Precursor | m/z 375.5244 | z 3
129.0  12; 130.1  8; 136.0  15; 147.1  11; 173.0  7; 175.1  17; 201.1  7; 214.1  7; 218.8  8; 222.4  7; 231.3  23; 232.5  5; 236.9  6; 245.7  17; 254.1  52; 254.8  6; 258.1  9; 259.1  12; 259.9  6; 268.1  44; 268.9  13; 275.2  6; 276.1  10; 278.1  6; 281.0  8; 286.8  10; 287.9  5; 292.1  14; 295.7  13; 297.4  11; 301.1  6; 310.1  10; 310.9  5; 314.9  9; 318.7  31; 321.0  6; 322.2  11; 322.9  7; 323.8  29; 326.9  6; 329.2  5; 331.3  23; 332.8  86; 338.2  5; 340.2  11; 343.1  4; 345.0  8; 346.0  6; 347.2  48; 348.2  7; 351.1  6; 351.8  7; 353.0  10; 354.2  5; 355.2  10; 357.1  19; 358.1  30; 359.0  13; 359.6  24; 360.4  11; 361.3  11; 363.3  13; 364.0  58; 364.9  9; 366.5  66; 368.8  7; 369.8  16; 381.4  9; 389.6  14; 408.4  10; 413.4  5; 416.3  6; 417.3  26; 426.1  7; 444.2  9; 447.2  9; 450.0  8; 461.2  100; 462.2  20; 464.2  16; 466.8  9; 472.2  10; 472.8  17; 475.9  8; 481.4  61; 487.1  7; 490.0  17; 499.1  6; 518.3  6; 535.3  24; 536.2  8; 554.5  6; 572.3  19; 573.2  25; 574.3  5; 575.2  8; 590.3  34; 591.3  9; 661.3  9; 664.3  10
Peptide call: YKTAAENAEK
Match probability: 99%
Mass error: +0.4 ppm | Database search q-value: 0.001 | Protein's organism: Mus musculus | Stretches of unproven order: none
Identified fragments: {"y1": 147.1, "b5^2+": 268.1, "y2": 276.1, "b2": 292.1, "y5^2+": 295.7, "y6^2+": 331.3, "b6^2+": 332.8, "y3": 347.2, "y7^2+": 366.5, "prec-18^3+": 369.8, "y8^2+": 417.3, "y4": 461.2, "y4 isotope": 462.2, "b4": 464.2, "y9^2+": 481.4, "b9^2+": 490.0, "b5": 535.3, "b5 isotope": 536.2, "y5": 590.3, "y5 isotope": 591.3, "y6": 661.3, "b6": 664.3}

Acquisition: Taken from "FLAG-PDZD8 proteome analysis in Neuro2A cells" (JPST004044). Taxonomy: Mus musculus. FLAG immunopurification from whole cell extracts, SDS-PAGE with silver staining, shotgun LC-MS/MS on an LTQ Orbitrap. The sample: strain: Neuro2A; material: cells; extract: FLAG immunoprecipitate. Digestion enzyme: trypsin. Measurements were performed with LTQ Orbitrap as the instrument. Fragment tolerance: 0.5 m/z.